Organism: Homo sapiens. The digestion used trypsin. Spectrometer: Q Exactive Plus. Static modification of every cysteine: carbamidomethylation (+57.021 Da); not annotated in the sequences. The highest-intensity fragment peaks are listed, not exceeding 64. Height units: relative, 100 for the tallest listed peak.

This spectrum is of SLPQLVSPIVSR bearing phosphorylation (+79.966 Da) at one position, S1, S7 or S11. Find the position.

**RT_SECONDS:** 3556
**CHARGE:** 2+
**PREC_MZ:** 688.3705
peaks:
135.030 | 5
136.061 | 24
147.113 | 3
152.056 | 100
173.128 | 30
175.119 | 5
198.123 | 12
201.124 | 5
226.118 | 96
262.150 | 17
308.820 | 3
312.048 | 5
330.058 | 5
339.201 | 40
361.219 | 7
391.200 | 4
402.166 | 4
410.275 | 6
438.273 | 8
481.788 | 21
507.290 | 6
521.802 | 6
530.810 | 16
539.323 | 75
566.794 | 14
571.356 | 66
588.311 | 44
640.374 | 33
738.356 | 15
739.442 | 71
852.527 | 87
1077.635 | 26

Take y2+ at 262.150, y3+ at 361.219 and y5+ at 571.356: this evidence fits S7 and not S11. What is seen for b2+ at 201.124, y10++ at 588.311 and y6+ at 738.356 fits S7 and does not fit S1. The site of modification is S7; the peptide is SLPQLVS[Phospho]PIVSR.

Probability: 99%
Fragment ions: {"internal-PQ": 226.118, "y8-H3PO4+": 852.527, "b5+": 539.323, "y7-H3PO4+": 739.442, "y5+": 571.356, "y10++": 588.311, "internal-LPQ": 339.201, "y6-H3PO4+": 640.374, "a2+": 173.128, "y10-H3PO4+": 1077.635, "y2+": 262.150, "y6+": 738.356, "internal-PQ-CO": 198.123, "internal-PQLV": 438.273, "y3+": 361.219, "y1+": 175.119, "b2+": 201.124}